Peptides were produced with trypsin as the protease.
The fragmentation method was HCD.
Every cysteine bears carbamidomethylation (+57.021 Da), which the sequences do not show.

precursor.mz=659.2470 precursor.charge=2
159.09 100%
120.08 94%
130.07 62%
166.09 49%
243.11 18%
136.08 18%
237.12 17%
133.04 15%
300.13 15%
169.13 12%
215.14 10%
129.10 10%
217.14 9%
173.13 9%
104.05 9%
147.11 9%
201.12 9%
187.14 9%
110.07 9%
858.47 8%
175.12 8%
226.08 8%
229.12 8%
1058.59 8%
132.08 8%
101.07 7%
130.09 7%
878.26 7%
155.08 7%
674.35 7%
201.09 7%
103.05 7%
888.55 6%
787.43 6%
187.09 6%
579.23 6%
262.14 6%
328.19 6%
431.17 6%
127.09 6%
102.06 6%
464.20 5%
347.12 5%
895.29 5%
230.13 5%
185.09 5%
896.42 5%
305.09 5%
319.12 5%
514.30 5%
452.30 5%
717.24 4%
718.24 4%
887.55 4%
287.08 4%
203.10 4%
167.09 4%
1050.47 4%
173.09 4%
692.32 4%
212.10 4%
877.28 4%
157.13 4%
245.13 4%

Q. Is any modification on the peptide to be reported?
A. No, nothing to report.

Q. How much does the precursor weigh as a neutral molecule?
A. The value is 1316.479 Da, the product of (m/z − 1.00728) and 2.

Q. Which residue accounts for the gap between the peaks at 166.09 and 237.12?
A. The gap equals 71.03 and corresponds to alanine (A), which has a residue mass of 71.04.

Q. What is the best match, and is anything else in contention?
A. NQGMCGSCWAF [near certain]

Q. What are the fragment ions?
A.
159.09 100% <Imm-W>
120.08 94% <Imm-F>
130.07 62% <n/a>
166.09 49% <y1>
243.11 18% <b2>
136.08 18% <n/a>
237.12 17% <y2>
133.04 15% <Imm-C(cam)>
300.13 15% <b3>
169.13 12% <n/a>
215.14 10% <n/a>
129.10 10% <n/a>
217.14 9% <n/a>
173.13 9% <n/a>
104.05 9% <Imm-M>
147.11 9% <n/a>
201.12 9% <n/a>
187.14 9% <n/a>
110.07 9% <n/a>
858.47 8% <n/a>
175.12 8% <n/a>
226.08 8% <b2-NH3>
229.12 8% <n/a>
1058.59 8% <n/a>
132.08 8% <n/a>
101.07 7% <Imm-Q>
130.09 7% <n/a>
878.26 7% <b8-NH3>
155.08 7% <n/a>
674.35 7% <n/a>
201.09 7% <n/a>
103.05 7% <n/a>
888.55 6% <n/a>
787.43 6% <n/a>
187.09 6% <n/a>
579.23 6% <n/a>
262.14 6% <n/a>
328.19 6% <n/a>
431.17 6% <b4>
127.09 6% <n/a>
102.06 6% <n/a>
464.20 5% <n/a>
347.12 5% <int. CW>
895.29 5% <b8>
230.13 5% <n/a>
185.09 5% <n/a>
896.42 5% <n/a>
305.09 5% <int. CGS>
319.12 5% <int. CW-CO>
514.30 5% <n/a>
452.30 5% <n/a>
717.24 4% <b7-H2O>
718.24 4% <n/a>
887.55 4% <n/a>
287.08 4% <int. CGS-H2O>
203.10 4% <n/a>
167.09 4% <y1 M+1>
1050.47 4% <n/a>
173.09 4% <n/a>
692.32 4% <n/a>
212.10 4% <n/a>
877.28 4% <b8-H2O>
157.13 4% <n/a>
245.13 4% <n/a>